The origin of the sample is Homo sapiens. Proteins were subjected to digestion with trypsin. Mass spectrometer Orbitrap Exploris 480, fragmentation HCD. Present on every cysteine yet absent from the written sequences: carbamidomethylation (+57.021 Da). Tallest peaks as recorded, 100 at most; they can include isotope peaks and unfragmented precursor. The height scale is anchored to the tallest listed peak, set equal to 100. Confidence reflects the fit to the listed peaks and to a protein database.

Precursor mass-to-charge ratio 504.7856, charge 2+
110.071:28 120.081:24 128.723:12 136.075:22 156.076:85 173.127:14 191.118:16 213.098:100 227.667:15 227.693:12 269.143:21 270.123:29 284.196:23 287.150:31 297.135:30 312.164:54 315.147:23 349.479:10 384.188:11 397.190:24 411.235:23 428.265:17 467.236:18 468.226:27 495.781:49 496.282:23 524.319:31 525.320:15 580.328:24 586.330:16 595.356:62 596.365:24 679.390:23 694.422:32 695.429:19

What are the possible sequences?
QWVALVVGH [0.99]

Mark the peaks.
110.071 [imm. H], 156.076 [y1+], 213.098 [y2+], 284.196 [int. VAL], 287.150 [a2+], 297.135 [b2-H2O+], 312.164 [y3+], 315.147 [b2+], 397.190 [b3-NH3+], 411.235 [y4+], 467.236 [b4-H2O+], 468.226 [b4-NH3+], 495.781 [precursor-H2O++], 496.282 [precursor-H2O++ iso1], 524.319 [y5+], 525.320 [y5+ iso1], 580.328 [b5-H2O+], 595.356 [y6+], 596.365 [y6+ iso1], 679.390 [b6-H2O+], 694.422 [y7+], 695.429 [y7+ iso1]

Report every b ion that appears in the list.
b2.